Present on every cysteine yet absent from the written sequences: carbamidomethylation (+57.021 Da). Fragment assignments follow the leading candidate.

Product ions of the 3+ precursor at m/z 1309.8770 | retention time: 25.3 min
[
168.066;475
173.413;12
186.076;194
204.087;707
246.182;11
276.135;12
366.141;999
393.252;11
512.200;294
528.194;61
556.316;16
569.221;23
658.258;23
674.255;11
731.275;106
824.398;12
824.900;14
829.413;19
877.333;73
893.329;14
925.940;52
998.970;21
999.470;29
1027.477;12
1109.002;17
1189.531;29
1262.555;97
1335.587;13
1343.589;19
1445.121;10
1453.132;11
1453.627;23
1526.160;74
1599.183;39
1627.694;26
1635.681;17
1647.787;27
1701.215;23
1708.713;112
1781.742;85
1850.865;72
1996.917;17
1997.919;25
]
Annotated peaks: 246.182 (y2), 393.252 (y3), 556.316 (y4), 829.413 (y7), 168.066 (HexNAc-2H2O), 186.076 (HexNAc-H2O), 204.087 (HexNAc), 366.141 (HexHexNAc), 512.200 (HexHexNAcFuc), 528.194 (Hex2HexNAc), 824.398 (Y0++), 925.940 (Y1++), 998.970 (Y1+Fuc++), 1027.477 (Y2++), 1189.531 (Y4++), 1647.787 (Y0), 1850.865 (Y1), 1996.917 (Y1+Fuc), 276.135 (internal-FQ), 824.900 (Y0++ isotope), 999.470 (Y1+Fuc++ isotope), 1997.919 (Y1+Fuc isotope)
Proposed sequence: LAFQNMNGSEYFVK carrying about 2280 Da of N-glycan of unsettled composition, probability 0.90
Neutral mass: 3926.609 Da

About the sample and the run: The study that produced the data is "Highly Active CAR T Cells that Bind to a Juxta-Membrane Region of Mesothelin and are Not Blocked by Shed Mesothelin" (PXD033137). Organism of origin: Homo sapiens. Experimental condition: extract: anti-MSLN affinity-purified shed MSLN, trypsin digest; fraction: fraction 3. The sample was digested using trypsin. The peptides were measured on Orbitrap Fusion.